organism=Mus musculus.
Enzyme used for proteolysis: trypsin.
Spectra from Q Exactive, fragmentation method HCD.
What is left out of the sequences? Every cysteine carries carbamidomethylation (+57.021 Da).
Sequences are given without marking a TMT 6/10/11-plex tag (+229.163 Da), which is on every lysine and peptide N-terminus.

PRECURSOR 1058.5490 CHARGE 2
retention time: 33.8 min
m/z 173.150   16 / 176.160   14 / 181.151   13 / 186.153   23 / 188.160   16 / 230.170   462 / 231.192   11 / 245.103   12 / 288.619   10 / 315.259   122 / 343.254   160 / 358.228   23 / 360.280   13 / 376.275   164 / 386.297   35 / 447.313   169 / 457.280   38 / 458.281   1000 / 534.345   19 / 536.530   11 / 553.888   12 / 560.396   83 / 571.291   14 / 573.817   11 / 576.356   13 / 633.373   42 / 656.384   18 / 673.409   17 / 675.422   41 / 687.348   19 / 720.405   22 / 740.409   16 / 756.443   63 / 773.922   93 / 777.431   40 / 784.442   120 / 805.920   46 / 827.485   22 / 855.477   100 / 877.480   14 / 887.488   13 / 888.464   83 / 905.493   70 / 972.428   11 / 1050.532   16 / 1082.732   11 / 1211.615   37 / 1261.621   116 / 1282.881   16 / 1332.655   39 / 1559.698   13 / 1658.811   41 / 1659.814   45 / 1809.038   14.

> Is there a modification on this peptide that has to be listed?
Yes, namely deamidation on N10.

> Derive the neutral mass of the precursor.
Neutral mass: 2115.083 Da; formula: (m/z − 1.00728) × 2.

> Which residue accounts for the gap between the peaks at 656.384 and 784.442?
Difference 128.058, in line with glutamine (Q) (residue mass 128.059).

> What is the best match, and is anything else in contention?
LDPTQAPSGN[+0.9840]QGSGEAK (0.98)

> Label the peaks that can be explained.
- 230.17: intact tag
- 315.26: a1
- 343.25: b1
- 376.28: y1
- 447.31: y2
- 458.28: b2
- 576.36: y3
- 633.37: y4
- 656.38: b4
- 720.41: y5
- 756.44: a5
- 777.43: y6
- 784.44: b5
- 827.49: a6
- 855.48: b6
- 887.49: y7-18
- 888.46: y7-17
- 905.49: y7
- 1211.62: b10
- 1261.62: y11
- 1332.66: y12
- 1658.81: y15
- 1659.81: y15 iso1

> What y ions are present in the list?
y1, y2, y3, y4, y5, y6, y7, y11, y12 and y15.

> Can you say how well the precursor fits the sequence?
With a calculated m/z of 1058.5498, the error comes to -0.7 ppm.

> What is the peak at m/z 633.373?
m/z 633.373 represents y4, namely the last 4 residues (GEAK), charge 1+.

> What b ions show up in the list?
b1, b2, b4, b5, b6 and b10.